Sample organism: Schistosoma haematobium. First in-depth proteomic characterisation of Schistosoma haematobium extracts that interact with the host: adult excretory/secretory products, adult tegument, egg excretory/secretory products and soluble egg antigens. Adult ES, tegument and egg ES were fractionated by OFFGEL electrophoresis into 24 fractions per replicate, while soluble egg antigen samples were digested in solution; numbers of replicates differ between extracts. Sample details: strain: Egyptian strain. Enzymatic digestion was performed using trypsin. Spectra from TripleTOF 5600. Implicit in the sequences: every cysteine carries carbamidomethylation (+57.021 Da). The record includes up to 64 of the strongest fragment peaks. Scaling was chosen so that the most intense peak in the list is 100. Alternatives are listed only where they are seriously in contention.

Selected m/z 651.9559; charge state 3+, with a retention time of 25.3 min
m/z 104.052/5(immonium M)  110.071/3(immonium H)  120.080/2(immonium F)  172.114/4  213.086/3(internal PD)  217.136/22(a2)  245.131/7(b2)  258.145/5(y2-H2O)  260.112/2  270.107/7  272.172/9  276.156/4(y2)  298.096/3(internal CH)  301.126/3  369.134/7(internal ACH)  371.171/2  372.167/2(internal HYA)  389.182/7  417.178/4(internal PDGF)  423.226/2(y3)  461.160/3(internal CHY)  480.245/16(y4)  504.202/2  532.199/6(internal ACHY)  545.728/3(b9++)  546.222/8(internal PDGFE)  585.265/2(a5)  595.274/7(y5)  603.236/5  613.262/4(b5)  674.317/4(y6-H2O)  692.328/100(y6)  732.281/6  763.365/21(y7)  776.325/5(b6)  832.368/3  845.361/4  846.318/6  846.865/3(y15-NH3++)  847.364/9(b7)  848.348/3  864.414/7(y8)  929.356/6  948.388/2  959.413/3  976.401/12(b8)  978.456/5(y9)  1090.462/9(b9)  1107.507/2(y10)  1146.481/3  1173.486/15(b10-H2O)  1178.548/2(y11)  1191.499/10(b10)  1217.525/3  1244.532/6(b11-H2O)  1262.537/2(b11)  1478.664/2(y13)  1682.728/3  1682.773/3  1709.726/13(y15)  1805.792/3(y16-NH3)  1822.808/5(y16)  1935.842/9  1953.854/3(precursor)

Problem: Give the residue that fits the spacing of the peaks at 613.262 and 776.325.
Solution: The distance between the peaks is 163.063, which fits the residue mass of tyrosine (Y), 163.063.

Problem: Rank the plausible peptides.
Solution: MLACHYAENTAPDGFEK - 0.99